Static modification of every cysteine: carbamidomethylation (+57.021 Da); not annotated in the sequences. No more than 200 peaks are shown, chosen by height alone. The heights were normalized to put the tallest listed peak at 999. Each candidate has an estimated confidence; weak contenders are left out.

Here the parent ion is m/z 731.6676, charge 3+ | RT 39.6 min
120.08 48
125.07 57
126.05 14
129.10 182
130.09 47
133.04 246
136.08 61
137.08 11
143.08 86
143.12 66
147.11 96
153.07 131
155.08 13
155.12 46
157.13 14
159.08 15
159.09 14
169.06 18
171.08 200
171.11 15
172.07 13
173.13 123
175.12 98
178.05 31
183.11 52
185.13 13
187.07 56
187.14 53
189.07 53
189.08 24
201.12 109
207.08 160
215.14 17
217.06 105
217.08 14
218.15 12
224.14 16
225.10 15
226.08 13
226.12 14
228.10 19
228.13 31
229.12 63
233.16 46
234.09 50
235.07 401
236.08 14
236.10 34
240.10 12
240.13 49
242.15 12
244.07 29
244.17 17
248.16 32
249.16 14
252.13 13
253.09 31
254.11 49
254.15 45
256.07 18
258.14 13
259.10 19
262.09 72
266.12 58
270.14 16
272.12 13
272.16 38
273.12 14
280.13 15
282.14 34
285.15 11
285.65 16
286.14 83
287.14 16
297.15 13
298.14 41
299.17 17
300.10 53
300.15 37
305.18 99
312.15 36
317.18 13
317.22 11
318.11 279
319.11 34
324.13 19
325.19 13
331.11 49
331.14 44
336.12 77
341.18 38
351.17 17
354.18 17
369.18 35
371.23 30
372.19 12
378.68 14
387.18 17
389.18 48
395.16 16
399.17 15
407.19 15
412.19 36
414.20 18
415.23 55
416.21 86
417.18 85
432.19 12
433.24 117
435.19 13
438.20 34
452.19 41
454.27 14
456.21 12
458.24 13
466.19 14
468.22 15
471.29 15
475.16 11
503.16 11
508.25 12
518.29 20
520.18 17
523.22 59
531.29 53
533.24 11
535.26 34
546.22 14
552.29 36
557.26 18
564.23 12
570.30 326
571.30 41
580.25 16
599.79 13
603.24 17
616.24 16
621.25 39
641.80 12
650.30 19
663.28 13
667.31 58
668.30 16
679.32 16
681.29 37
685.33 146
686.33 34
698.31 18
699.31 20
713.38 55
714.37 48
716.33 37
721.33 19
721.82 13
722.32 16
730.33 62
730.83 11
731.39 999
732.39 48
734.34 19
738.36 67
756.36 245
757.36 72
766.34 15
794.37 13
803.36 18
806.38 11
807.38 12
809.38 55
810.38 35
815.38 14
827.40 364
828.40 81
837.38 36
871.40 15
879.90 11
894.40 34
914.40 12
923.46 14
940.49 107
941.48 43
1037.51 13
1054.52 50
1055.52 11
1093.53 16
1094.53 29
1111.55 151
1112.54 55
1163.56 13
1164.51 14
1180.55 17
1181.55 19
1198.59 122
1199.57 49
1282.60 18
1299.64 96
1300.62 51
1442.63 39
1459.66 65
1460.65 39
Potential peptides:
1. M[Oxidation]STVEGICTSGNLAADHQGTK - 99%
Elemental formula: C87H145N27O35S2 | Theoretical neutral mass: 2191.9838 Da | Intensity explained: 63% | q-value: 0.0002 | Stretches of unproven order: M1-S2
Ions assigned: y1-H2O 129.10, y1-NH3 130.09, imm(C(cam)) 133.04, internal AA 143.08, internal GI-CO 143.12, y1 147.11, internal LA-CO 157.13, internal GT 159.08, internal EG-H2O 169.06, b2-CH4SO 171.08, internal GI 171.11, internal GN 172.07, internal TV-CO 173.13, internal TV-H2O 183.11, internal LA 185.13, internal EG 187.07, internal ST 189.08, internal TV 201.12, a2 207.08, b2-H2O 217.06, internal DH-CO 225.10, internal NL 228.13, internal VE 229.12, internal CT-CO 234.09, b2 235.07, b2 isotope 236.08, internal CT-H2O 244.07, y2 248.16, internal DH 253.09, internal SGN 259.10, internal CT 262.09, internal HQ 266.12, b3-CH4SO 272.12, internal EGI-H2O 282.14, internal GNL 285.15, y5(2+) 285.65, internal VEG 286.14, internal QGT 287.14, internal NLA 299.17, internal EGI 300.15, y3 305.18, b3-H2O 318.11, b3-H2O isotope 319.11, internal ADH 324.13, internal GIC 331.14, b3 336.12, internal SGNL 372.19, y7(2+) 378.68, a4 407.19, y8(2+) 414.20, y4-H2O 415.23, y4-NH3 416.21, b4-H2O 417.18, internal GICT 432.19, y4 433.24, b4 435.19, internal ADHQ 452.19, b5-H2O 546.22, y5-H2O 552.29, b6-CH4SO 557.26, b5 564.23, y5 570.30, y5 isotope 571.30, y12(2+) 599.79, b6-H2O 603.24, b6 621.25, y13-NH3(2+) 641.80, y6-H2O 667.31, y6-NH3 668.30, y6 685.33, y6 isotope 686.33, b7-H2O 716.33, y14-H2O(2+) 721.33, y14-H2O(2+) isotope 721.82, y14-H2O(2+) 2nd isotope 722.32, b7 734.34, y7-H2O 738.36, y7 756.36, y7 isotope 757.36, y16-H2O(2+) 806.38, y8-H2O 809.38, y8-H2O isotope 810.38, y16(2+) 815.38, y8 827.40, y8 isotope 828.40, y17-NH3(2+) 871.40, y9-NH3 923.46, y9 940.49, y10-NH3 1037.51, y10 1054.52, y11-H2O 1093.53, y11-NH3 1094.53, y11 1111.55, y11 isotope 1112.54, y12-NH3 1181.55, y12 1198.59, y13-NH3 1282.60, y13 1299.64, y14-NH3 1442.63, y14 1459.66

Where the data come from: The proteins had been digested by trypsin. Spectra from Q Exactive.